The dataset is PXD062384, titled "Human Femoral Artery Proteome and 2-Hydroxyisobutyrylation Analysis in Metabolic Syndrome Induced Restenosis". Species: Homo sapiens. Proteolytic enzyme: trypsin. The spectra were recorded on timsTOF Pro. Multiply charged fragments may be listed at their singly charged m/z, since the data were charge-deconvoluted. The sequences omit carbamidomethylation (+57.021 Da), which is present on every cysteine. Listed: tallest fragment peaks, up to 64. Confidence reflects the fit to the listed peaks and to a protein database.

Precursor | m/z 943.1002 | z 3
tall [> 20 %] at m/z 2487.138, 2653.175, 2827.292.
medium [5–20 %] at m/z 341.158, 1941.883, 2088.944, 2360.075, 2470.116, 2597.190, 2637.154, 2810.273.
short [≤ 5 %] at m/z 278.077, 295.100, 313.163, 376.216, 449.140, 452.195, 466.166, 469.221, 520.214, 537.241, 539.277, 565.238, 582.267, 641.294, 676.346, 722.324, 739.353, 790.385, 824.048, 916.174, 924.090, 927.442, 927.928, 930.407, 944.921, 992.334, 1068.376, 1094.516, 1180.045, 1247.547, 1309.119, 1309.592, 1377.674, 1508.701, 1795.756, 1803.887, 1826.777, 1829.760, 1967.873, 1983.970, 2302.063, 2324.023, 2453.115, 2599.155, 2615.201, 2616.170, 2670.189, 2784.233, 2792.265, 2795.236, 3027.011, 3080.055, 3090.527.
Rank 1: (+26)-WQQGNVFSCSVMHEALHNHYTQK - 0.80
Fragment ions:
mz,ion
376.216,y3 +TQK
539.277,y4 +Y
676.346,y5 +H
790.385,y6 +N
927.442,y7 +H
1377.674,y11
1508.701,y12 +M
927.928,y15++ +CSV
1941.883,y16 +S
2088.944,y17 +F
1094.516,y18++ +V
2302.063,y19 +N
1180.045,y20++ +G
2487.138,y21 +Q
2615.201,y22 +Q
341.158,b2 +(+26)-WQ
469.221,b3 +Q
739.353,b6 +GNV
2470.116,y21-NH3
2597.190,y22-H2O
452.195,b3-NH3
722.324,b6-NH3
313.163,a2
2827.292,p